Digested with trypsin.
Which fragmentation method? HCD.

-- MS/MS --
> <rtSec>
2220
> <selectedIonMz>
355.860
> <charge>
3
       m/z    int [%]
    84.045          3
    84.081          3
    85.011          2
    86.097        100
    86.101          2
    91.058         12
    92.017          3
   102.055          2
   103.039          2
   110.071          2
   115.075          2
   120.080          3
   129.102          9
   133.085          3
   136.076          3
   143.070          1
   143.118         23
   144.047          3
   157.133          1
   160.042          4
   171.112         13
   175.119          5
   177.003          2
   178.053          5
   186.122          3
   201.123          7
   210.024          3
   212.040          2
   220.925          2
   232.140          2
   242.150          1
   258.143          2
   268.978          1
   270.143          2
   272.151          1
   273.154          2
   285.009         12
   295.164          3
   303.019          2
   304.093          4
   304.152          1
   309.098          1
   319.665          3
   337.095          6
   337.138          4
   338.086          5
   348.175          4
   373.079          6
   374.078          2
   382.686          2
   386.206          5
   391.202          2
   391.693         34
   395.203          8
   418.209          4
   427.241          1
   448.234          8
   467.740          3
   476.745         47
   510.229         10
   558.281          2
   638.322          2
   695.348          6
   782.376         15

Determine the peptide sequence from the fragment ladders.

The precursor ion at m/z 355.860 carries charge 3+, so its neutral mass is 1064.558 Da.

y-ion series, C-terminus onward, starting at 19.018 (water plus a proton):
y1 175.119: +156.101 = R
y2 232.140: +57.021 = G
y3 395.203: +163.063 = Y
y4 510.229: +115.026 = perhaps D
y5 638.322: +128.093 = K
y6 695.348: +57.026 = G
y7 782.376: +87.028 = S
The whole peptide (MH+) lies 283.19 above the last y ion, matching a stretch of undetermined residues

Partial sequence: [283.19 Da]SGK[115.026 Da]YGR.

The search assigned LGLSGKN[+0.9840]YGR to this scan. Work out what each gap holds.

- LGL: calculated 283.190, observed 283.19
- N[+0.9840]: calculated 115.027, observed 115.026
Whole peptide: calculated 1064.561 Da, measured 1064.558.

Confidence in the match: very strong, 99%
Peak identities: 84.081 K-17 immonium | 86.097 L/I immonium | 136.076 Y immonium | 143.118 a2 | 171.112 b2 | 175.119 y1 | 186.122 GK internal | 201.123 LS internal | 232.140 y2 | 258.143 GLS internal | 273.154 SGK internal | 319.665 y5^2 | 348.175 y6^2 | 382.686 y7-18^2 | 391.693 y7^2 | 395.203 y3 | 448.234 y8^2 | 467.740 y9-18^2 | 476.745 y9^2 | 510.229 y4 | 638.322 y5 | 695.348 y6 | 782.376 y7